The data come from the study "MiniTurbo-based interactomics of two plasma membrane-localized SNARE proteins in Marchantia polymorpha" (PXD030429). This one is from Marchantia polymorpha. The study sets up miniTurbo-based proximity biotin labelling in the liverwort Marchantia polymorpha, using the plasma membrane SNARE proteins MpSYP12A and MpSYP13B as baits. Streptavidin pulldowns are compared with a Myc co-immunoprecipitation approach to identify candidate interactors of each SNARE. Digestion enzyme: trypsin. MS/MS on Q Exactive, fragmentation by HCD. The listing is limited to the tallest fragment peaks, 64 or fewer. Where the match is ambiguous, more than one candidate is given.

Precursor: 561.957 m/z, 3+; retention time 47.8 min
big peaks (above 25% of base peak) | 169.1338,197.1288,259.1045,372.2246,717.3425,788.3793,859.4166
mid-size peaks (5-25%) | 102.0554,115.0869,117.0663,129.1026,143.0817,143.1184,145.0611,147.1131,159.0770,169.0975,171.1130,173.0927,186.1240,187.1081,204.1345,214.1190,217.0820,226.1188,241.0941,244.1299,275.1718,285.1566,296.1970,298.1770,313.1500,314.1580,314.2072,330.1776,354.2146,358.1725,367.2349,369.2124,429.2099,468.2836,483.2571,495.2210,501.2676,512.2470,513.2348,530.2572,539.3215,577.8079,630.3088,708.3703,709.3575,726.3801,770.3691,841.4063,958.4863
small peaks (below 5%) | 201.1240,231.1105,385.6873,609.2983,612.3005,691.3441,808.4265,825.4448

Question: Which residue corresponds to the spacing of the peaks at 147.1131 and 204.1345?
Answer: For a gap of 57.0214, the match is glycine (G), with residue mass 57.0215.

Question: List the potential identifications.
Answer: GSNVATPVVAASEEPAGK
Reliability: near certain, 99%
Alternatives: none

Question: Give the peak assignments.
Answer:
102.0554: E immonium
115.0869: internal AA-CO
117.0663: a2
129.1026: y1-H2O
143.0817: internal AA
143.1184: internal VA-CO
145.0611: b2
147.1131: y1
159.0770: internal AS
169.0975: internal PA
169.1338: internal PV-CO
171.1130: internal VA
173.0927: internal AT
186.1240: y2-H2O
187.1081: y2-NH3
197.1288: internal PV
204.1345: y2
214.1190: internal NV
217.0820: internal SE
226.1188: internal PAG
231.1105: a3
241.0941: b3-H2O
259.1045: b3
275.1718: y3
285.1566: internal NVA
296.1970: internal PVV
298.1770: internal TPV
330.1776: a4
354.2146: y4-H2O
358.1725: b4
367.2349: internal PVVA
369.2124: internal VATP
372.2246: y4
385.6873: y8-H2O++
429.2099: b5
483.2571: y5-H2O
501.2676: y5
512.2470: b6-H2O
513.2348: b6-NH3
530.2572: b6
577.8079: y12++
609.2983: b7-H2O
612.3005: y6-H2O
630.3088: y6
708.3703: b8-H2O
709.3575: b8-NH3
717.3425: y7
726.3801: b8
770.3691: y8-H2O
788.3793: y8
808.4265: b9-NH3
825.4448: b9
841.4063: y9-H2O
859.4166: y9
958.4863: y10

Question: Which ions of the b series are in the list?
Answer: b2, b3, b4, b5, b6, b8 and b9.

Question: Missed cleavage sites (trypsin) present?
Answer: There are none.